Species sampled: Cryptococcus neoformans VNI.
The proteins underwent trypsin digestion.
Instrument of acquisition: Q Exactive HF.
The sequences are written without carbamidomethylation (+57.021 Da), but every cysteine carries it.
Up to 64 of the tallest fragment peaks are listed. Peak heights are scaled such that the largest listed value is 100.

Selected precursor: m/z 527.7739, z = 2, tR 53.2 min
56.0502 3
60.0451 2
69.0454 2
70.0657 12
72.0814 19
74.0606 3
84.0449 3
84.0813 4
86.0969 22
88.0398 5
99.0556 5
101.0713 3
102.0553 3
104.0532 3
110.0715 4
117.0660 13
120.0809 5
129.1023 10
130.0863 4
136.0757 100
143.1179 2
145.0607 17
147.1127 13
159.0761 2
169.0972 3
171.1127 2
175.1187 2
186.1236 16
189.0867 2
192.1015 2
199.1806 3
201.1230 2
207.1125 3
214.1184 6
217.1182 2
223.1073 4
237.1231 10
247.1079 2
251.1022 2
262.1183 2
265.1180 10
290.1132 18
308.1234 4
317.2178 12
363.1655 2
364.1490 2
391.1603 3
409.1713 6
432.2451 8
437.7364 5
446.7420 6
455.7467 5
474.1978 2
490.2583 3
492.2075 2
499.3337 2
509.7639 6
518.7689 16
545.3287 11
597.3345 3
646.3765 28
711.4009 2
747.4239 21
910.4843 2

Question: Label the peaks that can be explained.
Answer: 60.0451 immonium S, 74.0606 immonium T, 84.0813 immonium K-NH3, 86.0969 immonium L/I, 88.0398 immonium D, 117.0660 a_2+, 129.1023 y_1-H2O+, 130.0863 y_1-NH3+, 136.0757 immonium Y, 143.1179 internal GL-CO, 145.0607 b_2+, 147.1127 y_1+, 171.1127 internal GL, 223.1073 internal SY-CO, 237.1231 internal YT-CO, 247.1079 internal YT-H2O, 251.1022 internal SY, 265.1180 internal YT, 290.1132 b_3-H2O+, 308.1234 b_3+, 317.2178 y_3+, 391.1603 b_4-H2O+, 409.1713 b_4+, 432.2451 y_4+, 446.7420 y_8-H2O++, 455.7467 y_8++, 490.2583 y_9-H2O++, 492.2075 b_5-H2O+, 518.7689 parent-H2O++, 545.3287 y_5+, 646.3765 y_6+, 747.4239 y_7+, 910.4843 y_8+

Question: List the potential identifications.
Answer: GSYTTIDGLK (0.99)

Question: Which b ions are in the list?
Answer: b2, b3 and b4.